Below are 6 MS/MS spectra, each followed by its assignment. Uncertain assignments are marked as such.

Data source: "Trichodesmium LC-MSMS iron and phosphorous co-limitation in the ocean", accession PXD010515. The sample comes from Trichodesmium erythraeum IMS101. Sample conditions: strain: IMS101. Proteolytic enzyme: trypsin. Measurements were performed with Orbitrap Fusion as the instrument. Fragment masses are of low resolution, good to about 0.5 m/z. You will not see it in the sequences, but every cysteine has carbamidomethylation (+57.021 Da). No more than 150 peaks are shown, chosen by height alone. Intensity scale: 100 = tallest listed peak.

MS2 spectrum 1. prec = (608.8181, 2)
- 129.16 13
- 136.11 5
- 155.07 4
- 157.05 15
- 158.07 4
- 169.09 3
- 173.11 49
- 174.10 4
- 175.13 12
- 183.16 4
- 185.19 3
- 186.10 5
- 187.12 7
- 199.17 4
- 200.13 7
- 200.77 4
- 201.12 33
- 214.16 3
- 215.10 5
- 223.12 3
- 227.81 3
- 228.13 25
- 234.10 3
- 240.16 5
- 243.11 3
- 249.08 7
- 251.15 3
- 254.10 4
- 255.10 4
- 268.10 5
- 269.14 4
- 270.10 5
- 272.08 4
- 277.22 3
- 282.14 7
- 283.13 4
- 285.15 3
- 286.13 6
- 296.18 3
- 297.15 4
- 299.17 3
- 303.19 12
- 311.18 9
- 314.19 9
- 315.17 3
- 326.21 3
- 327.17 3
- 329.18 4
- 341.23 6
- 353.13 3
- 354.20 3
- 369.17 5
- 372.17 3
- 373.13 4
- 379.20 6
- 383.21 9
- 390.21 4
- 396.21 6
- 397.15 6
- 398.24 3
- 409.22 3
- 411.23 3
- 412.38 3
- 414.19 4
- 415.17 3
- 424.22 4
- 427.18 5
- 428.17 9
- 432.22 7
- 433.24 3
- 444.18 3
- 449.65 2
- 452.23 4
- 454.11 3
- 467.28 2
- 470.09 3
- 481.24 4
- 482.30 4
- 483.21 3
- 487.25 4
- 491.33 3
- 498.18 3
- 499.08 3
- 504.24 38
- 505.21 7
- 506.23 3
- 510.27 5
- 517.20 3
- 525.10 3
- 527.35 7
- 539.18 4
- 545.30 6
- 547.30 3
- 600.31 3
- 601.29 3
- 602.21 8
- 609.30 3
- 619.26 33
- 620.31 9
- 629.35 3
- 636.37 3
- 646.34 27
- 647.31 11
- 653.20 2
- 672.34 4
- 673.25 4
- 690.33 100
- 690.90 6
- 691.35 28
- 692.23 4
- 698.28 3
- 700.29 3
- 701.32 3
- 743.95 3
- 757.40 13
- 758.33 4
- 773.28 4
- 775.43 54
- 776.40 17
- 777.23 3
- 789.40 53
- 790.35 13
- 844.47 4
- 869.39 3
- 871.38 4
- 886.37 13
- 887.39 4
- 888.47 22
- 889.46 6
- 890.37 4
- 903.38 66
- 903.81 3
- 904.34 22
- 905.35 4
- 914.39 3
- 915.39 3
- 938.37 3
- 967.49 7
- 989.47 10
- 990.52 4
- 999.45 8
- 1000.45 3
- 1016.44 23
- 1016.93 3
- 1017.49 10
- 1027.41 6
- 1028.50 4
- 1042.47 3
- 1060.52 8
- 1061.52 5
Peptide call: unidentified
Measured neutral mass: 1215.622 Da

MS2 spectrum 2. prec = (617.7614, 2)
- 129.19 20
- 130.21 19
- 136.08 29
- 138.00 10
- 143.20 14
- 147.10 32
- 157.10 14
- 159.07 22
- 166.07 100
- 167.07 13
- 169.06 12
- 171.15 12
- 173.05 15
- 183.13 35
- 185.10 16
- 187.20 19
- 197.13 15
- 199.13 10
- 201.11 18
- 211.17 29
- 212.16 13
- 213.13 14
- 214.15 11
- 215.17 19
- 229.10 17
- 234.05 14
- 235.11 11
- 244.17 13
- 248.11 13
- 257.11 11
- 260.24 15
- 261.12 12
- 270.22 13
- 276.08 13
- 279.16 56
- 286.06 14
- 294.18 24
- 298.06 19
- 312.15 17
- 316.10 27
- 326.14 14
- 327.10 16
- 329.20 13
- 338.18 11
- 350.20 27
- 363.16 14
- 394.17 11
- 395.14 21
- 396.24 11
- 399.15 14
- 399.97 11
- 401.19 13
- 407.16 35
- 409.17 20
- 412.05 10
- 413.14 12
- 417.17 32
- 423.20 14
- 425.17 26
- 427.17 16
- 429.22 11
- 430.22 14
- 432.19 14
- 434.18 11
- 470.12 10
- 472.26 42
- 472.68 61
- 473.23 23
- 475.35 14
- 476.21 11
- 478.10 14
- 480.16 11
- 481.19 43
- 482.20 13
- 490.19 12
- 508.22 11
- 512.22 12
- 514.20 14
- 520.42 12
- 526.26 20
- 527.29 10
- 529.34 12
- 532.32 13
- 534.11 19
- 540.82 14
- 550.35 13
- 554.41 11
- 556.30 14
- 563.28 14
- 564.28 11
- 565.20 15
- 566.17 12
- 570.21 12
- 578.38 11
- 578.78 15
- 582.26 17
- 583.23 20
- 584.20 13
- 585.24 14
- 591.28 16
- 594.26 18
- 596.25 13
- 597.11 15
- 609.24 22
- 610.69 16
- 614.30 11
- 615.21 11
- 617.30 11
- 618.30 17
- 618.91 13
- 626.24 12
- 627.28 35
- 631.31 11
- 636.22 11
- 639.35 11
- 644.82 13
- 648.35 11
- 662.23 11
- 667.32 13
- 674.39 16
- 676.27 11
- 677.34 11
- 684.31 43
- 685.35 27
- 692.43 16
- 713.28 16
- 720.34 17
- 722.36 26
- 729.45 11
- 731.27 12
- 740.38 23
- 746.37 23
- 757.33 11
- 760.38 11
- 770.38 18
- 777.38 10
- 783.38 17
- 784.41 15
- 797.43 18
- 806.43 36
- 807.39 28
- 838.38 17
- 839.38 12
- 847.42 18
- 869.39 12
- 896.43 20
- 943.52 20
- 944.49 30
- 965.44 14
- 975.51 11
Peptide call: no reliable match
Measured neutral mass: 1233.508 Da

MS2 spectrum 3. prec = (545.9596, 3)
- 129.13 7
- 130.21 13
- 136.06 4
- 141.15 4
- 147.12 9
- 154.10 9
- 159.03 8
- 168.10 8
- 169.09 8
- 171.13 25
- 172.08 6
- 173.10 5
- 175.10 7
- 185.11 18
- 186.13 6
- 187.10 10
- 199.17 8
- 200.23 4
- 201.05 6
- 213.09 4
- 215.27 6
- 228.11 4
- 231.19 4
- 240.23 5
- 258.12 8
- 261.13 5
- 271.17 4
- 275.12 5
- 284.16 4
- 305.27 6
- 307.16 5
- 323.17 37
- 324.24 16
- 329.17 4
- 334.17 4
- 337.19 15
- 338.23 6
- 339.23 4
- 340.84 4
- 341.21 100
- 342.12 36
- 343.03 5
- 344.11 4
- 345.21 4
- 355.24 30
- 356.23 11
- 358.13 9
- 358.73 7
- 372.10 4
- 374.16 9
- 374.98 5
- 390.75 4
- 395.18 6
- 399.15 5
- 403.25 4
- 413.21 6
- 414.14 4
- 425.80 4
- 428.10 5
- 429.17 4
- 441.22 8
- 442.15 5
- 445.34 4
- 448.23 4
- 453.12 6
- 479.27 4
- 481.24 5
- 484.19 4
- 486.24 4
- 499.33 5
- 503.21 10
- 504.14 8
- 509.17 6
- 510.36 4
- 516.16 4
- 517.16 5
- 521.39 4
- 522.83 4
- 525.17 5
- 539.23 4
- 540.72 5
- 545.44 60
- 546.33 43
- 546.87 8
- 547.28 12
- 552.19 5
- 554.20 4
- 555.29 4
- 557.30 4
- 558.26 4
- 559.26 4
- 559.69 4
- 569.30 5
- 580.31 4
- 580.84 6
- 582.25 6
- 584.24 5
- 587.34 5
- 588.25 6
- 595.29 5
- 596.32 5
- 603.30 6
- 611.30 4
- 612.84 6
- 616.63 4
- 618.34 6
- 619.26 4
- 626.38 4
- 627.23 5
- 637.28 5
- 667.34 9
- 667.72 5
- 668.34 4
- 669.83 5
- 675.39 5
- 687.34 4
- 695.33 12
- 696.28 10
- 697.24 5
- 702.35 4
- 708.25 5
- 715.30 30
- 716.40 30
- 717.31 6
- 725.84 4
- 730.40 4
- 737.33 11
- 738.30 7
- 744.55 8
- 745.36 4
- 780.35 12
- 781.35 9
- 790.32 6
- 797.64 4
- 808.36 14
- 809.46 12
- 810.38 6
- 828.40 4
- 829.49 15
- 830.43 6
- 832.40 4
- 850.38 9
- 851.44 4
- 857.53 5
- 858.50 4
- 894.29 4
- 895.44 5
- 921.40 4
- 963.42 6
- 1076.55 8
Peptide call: no confident match
Measured neutral mass: 1634.857 Da

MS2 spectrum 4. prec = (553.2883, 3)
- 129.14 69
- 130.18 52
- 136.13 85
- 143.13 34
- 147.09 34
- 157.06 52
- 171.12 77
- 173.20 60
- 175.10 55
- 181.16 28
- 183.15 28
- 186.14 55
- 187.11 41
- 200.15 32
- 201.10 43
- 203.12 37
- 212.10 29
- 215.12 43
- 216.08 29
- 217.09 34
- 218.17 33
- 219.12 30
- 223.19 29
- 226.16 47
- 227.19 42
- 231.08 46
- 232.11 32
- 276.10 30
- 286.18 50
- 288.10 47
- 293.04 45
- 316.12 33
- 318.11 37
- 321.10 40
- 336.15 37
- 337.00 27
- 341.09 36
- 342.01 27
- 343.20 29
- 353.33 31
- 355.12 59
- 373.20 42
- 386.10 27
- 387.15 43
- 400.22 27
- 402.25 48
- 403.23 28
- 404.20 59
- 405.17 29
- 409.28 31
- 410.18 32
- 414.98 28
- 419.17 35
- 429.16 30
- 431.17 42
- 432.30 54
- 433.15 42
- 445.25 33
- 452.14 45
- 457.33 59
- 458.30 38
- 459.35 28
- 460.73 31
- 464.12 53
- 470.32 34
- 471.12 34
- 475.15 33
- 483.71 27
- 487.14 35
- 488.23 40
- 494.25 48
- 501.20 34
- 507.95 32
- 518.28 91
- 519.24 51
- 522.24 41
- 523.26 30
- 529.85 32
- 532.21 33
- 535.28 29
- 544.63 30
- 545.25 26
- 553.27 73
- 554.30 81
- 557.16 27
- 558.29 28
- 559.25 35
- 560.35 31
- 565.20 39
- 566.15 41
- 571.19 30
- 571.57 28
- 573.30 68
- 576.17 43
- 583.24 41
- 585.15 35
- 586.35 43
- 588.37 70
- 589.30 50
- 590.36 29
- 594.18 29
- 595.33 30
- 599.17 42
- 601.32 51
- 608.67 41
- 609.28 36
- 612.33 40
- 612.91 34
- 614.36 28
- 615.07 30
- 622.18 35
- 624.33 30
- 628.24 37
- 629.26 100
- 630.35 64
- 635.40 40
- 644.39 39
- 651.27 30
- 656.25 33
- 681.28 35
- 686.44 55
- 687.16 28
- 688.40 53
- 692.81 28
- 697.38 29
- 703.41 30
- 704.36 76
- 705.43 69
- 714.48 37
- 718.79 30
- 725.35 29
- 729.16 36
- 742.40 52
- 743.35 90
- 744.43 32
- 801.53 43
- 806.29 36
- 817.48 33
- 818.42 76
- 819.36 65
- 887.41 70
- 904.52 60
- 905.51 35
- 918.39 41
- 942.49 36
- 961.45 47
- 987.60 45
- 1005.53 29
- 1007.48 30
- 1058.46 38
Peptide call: unidentified
Measured neutral mass: 1656.843 Da

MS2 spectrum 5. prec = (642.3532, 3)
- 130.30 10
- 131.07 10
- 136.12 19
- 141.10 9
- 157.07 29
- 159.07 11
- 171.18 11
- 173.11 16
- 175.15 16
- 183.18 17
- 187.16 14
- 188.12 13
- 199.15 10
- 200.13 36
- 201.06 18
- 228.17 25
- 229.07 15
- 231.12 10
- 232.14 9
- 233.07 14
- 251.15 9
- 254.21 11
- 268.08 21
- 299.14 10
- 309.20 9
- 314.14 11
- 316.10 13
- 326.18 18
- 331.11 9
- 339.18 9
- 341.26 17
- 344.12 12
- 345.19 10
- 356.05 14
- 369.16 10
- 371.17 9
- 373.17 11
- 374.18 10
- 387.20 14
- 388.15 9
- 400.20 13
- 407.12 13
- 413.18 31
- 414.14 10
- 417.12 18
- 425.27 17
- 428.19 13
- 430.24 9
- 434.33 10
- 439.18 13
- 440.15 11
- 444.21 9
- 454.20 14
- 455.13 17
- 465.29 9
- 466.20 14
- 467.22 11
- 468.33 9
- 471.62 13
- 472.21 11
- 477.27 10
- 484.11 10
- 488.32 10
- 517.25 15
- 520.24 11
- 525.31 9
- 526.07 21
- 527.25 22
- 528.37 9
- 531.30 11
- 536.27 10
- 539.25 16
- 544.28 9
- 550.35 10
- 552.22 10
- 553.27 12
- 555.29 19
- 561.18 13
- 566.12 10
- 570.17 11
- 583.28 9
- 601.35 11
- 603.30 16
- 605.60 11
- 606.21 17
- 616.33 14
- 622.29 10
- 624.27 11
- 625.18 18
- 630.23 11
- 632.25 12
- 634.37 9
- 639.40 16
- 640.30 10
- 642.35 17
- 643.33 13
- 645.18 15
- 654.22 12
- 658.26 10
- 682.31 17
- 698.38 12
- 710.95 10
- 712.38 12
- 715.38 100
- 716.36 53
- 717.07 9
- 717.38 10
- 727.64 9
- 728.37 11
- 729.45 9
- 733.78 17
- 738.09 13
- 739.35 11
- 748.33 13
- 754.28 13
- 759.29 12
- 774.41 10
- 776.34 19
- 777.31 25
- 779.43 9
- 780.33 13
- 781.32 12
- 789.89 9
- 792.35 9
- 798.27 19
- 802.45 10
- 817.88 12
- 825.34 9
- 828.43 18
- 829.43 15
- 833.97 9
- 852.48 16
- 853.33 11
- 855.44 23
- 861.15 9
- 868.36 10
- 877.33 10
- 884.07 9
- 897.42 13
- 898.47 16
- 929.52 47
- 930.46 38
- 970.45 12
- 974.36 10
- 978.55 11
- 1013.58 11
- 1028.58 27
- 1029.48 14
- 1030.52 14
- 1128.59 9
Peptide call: NISPIDSAVVTIGQLNAGR
Match confidence: 0.90
Next best: none
Molecular formula: C82H141N25O28
Monoisotopic mass: 1924.0378 Da
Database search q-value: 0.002
Measured neutral mass: 1924.038 Da
Fragment annotation: 157.07 [y1-H2O], 175.15 [y1], 200.13 [a2], 228.17 [b2], 232.14 [y2], 417.12 [y4], 465.29 [y9++], 525.31 [b5], 622.29 [b6-H2O], 634.37 [b13++ or y13-H2O++], 658.26 [y6], 698.38 [b14++ or y7-NH3], 715.38 [y7], 716.36 [y7 isotope], 828.43 [y8], 897.42 [b9], 929.52 [y9], 1028.58 [y10], 1029.48 [y10 isotope]

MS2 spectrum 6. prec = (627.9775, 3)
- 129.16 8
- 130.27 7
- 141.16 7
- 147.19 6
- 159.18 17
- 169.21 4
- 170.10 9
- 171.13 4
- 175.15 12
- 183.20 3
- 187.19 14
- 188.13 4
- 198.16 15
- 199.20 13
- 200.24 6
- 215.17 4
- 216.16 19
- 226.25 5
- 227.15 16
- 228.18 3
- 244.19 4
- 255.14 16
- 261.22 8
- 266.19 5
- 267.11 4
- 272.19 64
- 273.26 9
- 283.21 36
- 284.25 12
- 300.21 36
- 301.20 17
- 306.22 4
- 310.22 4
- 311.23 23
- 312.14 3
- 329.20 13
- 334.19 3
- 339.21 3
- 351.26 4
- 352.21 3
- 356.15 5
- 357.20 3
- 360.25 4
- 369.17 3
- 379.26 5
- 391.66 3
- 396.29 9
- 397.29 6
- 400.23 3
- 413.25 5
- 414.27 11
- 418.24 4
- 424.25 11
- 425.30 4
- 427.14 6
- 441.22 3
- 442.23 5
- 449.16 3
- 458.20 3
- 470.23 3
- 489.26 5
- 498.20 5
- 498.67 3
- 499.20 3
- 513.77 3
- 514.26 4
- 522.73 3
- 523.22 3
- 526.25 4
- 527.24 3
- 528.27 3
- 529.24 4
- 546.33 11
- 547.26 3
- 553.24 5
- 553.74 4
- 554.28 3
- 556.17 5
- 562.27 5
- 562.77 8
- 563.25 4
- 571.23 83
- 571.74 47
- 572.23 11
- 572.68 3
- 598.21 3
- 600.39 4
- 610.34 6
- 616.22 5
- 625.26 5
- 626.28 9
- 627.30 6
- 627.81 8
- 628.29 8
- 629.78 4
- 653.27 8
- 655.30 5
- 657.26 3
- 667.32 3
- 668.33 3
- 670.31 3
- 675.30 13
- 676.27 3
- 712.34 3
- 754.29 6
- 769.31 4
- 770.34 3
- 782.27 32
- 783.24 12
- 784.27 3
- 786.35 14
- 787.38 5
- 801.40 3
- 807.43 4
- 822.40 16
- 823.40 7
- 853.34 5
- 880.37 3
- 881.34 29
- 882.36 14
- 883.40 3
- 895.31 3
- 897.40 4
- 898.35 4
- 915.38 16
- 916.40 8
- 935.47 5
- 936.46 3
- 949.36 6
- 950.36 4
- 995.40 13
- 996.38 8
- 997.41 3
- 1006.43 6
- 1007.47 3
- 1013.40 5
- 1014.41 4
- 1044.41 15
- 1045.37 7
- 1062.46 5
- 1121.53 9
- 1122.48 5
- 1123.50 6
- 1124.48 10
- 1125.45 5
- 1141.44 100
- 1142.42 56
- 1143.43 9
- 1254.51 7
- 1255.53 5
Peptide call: GGTLLWIPEECHEVNK
Match confidence: 0.99
Next best: none
Molecular formula: C83H128N22O26S
Monoisotopic mass: 1880.9091 Da
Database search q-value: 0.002
Measured neutral mass: 1880.911 Da
Fragment annotation: 147.19 [y1], 159.18 [imm(W)], 198.16 [b3-H2O], 216.16 [b3], 261.22 [y2], 311.23 [b4-H2O], 329.20 [b4], 360.25 [y3], 414.27 [a5], 424.25 [b5-H2O], 425.30 [b5-H2O isotope], 442.23 [b5], 489.26 [y4], 522.73 [y8++], 571.23 [y9++], 610.34 [b6-H2O], 786.35 [y6], 787.38 [y6 isotope], 897.40 [y7-H2O], 915.38 [y7], 916.40 [y7 isotope], 1044.41 [y8], 1045.37 [y8 isotope], 1124.48 [y9-NH3], 1125.45 [y9-NH3 isotope], 1141.44 [y9], 1142.42 [y9 isotope], 1254.51 [y10], 1255.53 [y10 isotope]